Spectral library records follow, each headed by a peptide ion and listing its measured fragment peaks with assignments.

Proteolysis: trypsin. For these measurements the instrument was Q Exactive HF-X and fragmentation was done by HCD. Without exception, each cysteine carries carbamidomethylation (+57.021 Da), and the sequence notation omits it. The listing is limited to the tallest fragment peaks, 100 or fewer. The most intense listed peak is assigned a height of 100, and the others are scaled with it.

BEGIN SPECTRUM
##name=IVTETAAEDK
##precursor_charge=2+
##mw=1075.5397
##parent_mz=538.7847
        M/Z  I(rel) (%)       label
===================================
     136.08         100
     283.15          57
     120.08          43
     765.37          27
     185.17          26        a(2)
     748.35          24
     636.31          23
     747.35          23
     864.41          23        y(8)
     764.37          22
     218.15          19
     912.45          19    b(9)-H2O
     635.31          13
     101.07          13
     746.35          11
     763.37          10        y(7)
     311.14           8
     213.16           8        b(2)
     634.31           7        y(6)
     129.10           7    y(1)-H2O
     147.12           7        y(1)
     911.44           6
     276.14           4
     333.18           4
     374.19           4
     549.28           4
     434.23           4
     730.34           4
     373.68           4
     456.73           3
     119.05           3
     529.21           3
     963.48           3        y(9)
     729.34           3
     877.41           3
     165.10           3
     262.14           3        y(2)
     313.15           3
     745.36           3
     439.21           3
     300.93           3
     462.23           3        y(4)
     533.27           3        y(5)
     130.09           2    y(1)-NH3
     512.19           2
     892.46           2
     373.18           2    y(3)-H2O
     216.10           2
     548.28           2
     200.14           2
     448.22           2
     528.22           2
     447.72           2
     414.17           2
     202.09           2
     473.24           2  y(9)-H2O²⁺
     391.19           2        y(3)
     147.05           2
     365.67           2
     618.30           2
     397.16           2
     619.29           2
     547.23           2
     456.22           2
     511.19           2
     546.23           2
     419.41           1
     231.10           1
     419.17           1
     203.11           1
     199.07           1
     396.16           1
     731.33           1
     603.27           1
     513.19           1
     238.13           1
     418.17           1
     601.25           1
     529.78           1     p-H2O²⁺
     217.42           1
     313.11           1
     490.20           1
     201.13           1
     383.19           1
     218.18           1
     846.40           1    y(8)-H2O
     489.21           1
     185.19           1
     283.11           1
     198.09           1
     259.11           1
END SPECTRUM
Certainty: 99%

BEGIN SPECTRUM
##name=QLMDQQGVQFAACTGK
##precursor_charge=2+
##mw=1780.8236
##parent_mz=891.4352
        M/Z  I(rel) (%)       label
===================================
     342.21         100
    1341.60          86
     882.43          64        y(8)
     213.16          62
     185.17          43
    1038.52          41       y(10)
     671.30          39
     214.16          30        a(2)
     536.26          26        y(5)
     242.15          26        b(2)
     465.22          26        y(4)
     607.29          25        y(6)
     754.36          25        y(7)
     305.19          17        y(3)
    1166.58          14       y(11)
     201.13          14
     229.12          13
     204.14          13        y(2)
     784.35          12    b(7)-NH3
     413.28          12
     441.28          12
     470.21          12    b(4)-H2O
     865.40          12    y(8)-NH3
    1540.71          12       y(14)
    1409.66          11       y(13)
     104.05          11  M immonium
     244.10          11 DQ internal
     197.13          11
     765.37          11
     720.83          10
     603.30          10
     373.20          10        b(3)
     356.17          10    b(3)-NH3
     471.20          10    b(4)-NH3
    1149.55           9   y(11)-NH3
     727.32           9    b(6)-NH3
     488.22           9        b(4)
    1157.52           9
     147.11           8        y(1)
     981.49           8        y(9)
     375.14           8 MDQ internal
    1294.65           8       y(12)
     129.10           7    y(1)-H2O
     247.08           7 MD internal
     243.14           7
     640.34           7
     873.44           6
    1244.54           6
     873.92           6
     365.22           6
    1277.61           6   y(12)-NH3
    1323.58           6
     599.27           5
     183.12           5
     616.28           5        b(5)
    1083.48           5
     224.14           5    b(2)-H2O
    1324.60           5
     494.27           5
     878.46           4
     839.92           4
     720.31           4
     101.07           4        a(1)
     328.19           4
     486.23           4
    1569.73           4
     982.46           4
    1196.57           4
     744.35           4        b(6)
    1082.50           4
     372.16           4
    1440.66           4
     355.13           4
     848.42           4
     598.28           4    b(5)-H2O
     726.34           4    b(6)-H2O
     662.30           4
     839.43           4
     747.36           4
    1325.63           4
     149.06           4
     767.33           4
     225.13           4    b(2)-NH3
     196.15           4
     493.27           4
    1307.64           4
     633.31           3
    1150.57           3
     606.29           3
     500.25           3
     175.12           3
     505.26           3
     120.08           3  F immonium
     373.14           3
     425.19           3
     766.35           3
    1100.50           3
     185.09           3
     422.23           3
     585.30           3
END SPECTRUM
Certainty: 99%

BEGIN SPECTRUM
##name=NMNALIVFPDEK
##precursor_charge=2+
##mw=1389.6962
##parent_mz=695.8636
        M/Z  I(rel) (%)       label
===================================
     173.13         100
     201.13          72
     488.24          60        y(4)
     947.47          40
     261.16          32
     246.09          32        b(2)
     635.31          31        y(5)
     602.33          30
     170.09          29
    1076.52          29
     446.22          28
     847.47          27        y(7)
     243.14          27
     218.10          26        a(2)
     215.14          26
     734.38          26        y(6)
     431.18          23        b(4)
     701.40          22
     302.10          22
     300.18          22
    1189.60          21
     864.47          19
     276.16          18        y(2)
     314.21          18
     136.08          18
     492.22          17
     358.17          17
     960.56          17        y(8)
     360.23          16
    1145.64          16       y(10)
     832.45          16
     133.09          15
     806.36          15
     258.11          15
     214.12          14
     147.12          14        y(1)
     360.14          13        b(3)
     272.18          13
    1020.50          12
     129.10          12    y(1)-H2O
     977.56          10
     299.18          10 NAL internal
     129.07          10
     499.24           9
     120.08           9  F immonium
    1031.60           8        y(9)
     199.18           8
     258.15           8    y(2)-H2O
     102.06           8  E immonium
     750.43           8
     227.18           8
     204.14           7
     186.09           7
     300.94           7
     679.39           7
     919.45           7
     342.13           7 PDE internal
     296.13           6
     130.09           6    y(1)-NH3
    1007.53           6
     415.19           6
     544.27           6
     343.11           6    b(3)-NH3
     489.25           6
     473.24           5
     187.15           5
     254.15           5
     414.15           5    b(4)-NH3
     391.19           5        y(3)
     678.33           5
     471.27           5
     400.25           5
     200.14           5
     326.18           5
     177.11           5
     229.07           5    b(2)-NH3
     527.24           5    b(5)-NH3
     243.11           5
     585.31           5
     342.18           5
     101.07           5
     317.13           5 MNA internal
     104.05           5  M immonium
     617.30           4    y(5)-H2O
     470.23           4    y(4)-H2O
     173.06           4
     719.33           4
     967.52           4
     454.23           4
     413.21           4
     588.27           4
     197.13           4
     396.20           4
    1058.51           4
     110.07           4
     474.21           4
     472.25           4
     412.26           4 NALI internal
     345.13           4
     327.12           4
END SPECTRUM
Certainty: 99%

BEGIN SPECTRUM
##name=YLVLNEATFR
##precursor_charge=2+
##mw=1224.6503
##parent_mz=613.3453
        M/Z  I(rel) (%)       label
===================================
     136.08         100  Y immonium
     249.16          95        a(2)
     277.16          88        b(2)
     850.45          69        y(7)
     949.52          65        y(8)
     215.14          64
     737.37          49        y(6)
     800.36          47
     913.45          35
     243.14          29
     129.10          29
     729.32          21
     185.17          20 LV-CO internal
     341.20          20
    1154.60          19
     412.23          18
     482.28          18
     494.28          17        y(4)
     120.08          17  F immonium
     183.15          17
     204.14          17
     376.23          16        b(3)
    1026.54          16
     810.41          14
     213.16          13 LV internal
     623.32          12        y(5)
     185.13          12
     157.14          11
     110.07          11
     173.13          10
     569.26          10
     147.12           9
     551.25           9
     187.15           9
     199.18           8
     197.13           8
     175.12           8        y(1)
     280.11           8
    1062.61           7        y(9)
     217.14           7
     155.08           7
     394.21           7
     237.13           7
     792.40           7
     201.13           7
     523.26           7
     268.17           7
     102.06           6  E immonium
     211.15           6
     310.18           6
    1097.58           6
     597.23           6
     242.15           6
     550.27           6
     300.16           5
     896.46           5
     816.48           5
     423.24           5        y(3)
     192.10           5
     227.18           5
     130.09           5
     924.50           5
     923.49           5
     440.22           5
     527.27           5
     833.45           5
    1010.55           5
    1014.57           5
     245.13           5
     233.14           5
     681.37           5
     396.23           5
     216.10           5
     683.38           4
     370.19           4
     963.55           4
     339.21           4
     143.12           4
     509.32           4
     682.34           4
     895.45           4
     240.17           4
     711.31           4
     298.22           4
     171.12           4
     697.33           4
     568.28           4
     679.32           4
     229.12           4
     169.14           4
     342.21           4
     327.14           4
     157.10           4
     663.35           4
     710.32           4
     721.36           4
     450.28           4
     127.09           4
     228.14           4 LN internal
     457.23           4
END SPECTRUM
Certainty: 90%

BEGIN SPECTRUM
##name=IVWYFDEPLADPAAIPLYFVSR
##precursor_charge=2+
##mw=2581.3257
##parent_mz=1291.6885
        M/Z  I(rel) (%)       label
===================================
     881.50         100        y(7)
    1233.72          81       y(11)
    1629.92          41       y(15)
     159.09          36  W immonium
     399.24          35        b(3)
    1348.74          22       y(12)
     397.21          18 PLAD internal
     350.15          17 WY internal
     994.59          15        y(8)
     562.31          14        b(4)
     322.16          13 WY-CO internal
     508.30          13        y(4)
     953.45          12        b(7)
     612.25          12 WYFD internal
     262.15          10        y(2)
    1419.78          10       y(13)
     213.16           9        b(2)
     534.32           9        a(4)
     741.30           8
    1462.75           8
     361.22           8        y(3)
     449.23           7 VWY internal
     354.22           7
     497.23           7 WYF internal
    1065.63           7        y(9)
     709.38           7        b(5)
     824.41           7        b(6)
     175.12           7        y(1)
     286.16           7 VW internal
    1160.65           6
     671.36           6        y(5)
     555.21           6 YFDE internal
     749.43           6
     815.47           6     y(15)²⁺
     840.37           6
     327.21           5
     426.17           5 YFD internal
     228.14           5
     392.15           5 FDE internal
     636.35           5
    1874.00           4       y(17)
     767.37           4
     185.17           4        a(2)
     806.39           4    b(6)-H2O
    1462.26           4
     854.38           4
     925.46           4        a(7)
     311.14           4 YF internal
     596.30           4
     951.43           4
    1758.96           4       y(16)
     526.26           4
     200.14           4
     713.30           3
    1273.73           3
     668.30           3
     245.08           3 DE internal
    1532.87           3       y(14)
     211.15           3 PL internal
     282.19           3 PLA internal
     788.36           3
     681.39           3        a(5)
     137.07           3
     183.15           3 PL-CO internal
     595.23           3
     136.08           3  Y immonium
     935.44           3    b(7)-H2O
     864.48           3    y(7)-NH3
     523.30           3 LYFV internal
     283.15           3 YF-CO internal
     468.25           3
    1137.47           3
     424.23           3 LYF internal
     355.17           3 ADPA internal
    1163.59           2        b(9)
     908.43           2
    1136.66           2       y(10)
     827.43           2
     457.24           2
     245.13           2    y(2)-NH3
    1050.50           2
     353.22           2 PAAI internal
     758.46           2
     790.39           2
     836.38           2
     505.24           2
     565.30           2
     358.17           2
     673.33           2
     826.39           2
     711.32           2
     610.30           2
     909.45           2
     784.45           2        y(6)
     957.48           2
     305.13           2
    1048.63           2
    2022.07           2
     137.19           2
    1022.48           2
END SPECTRUM
Certainty: 99%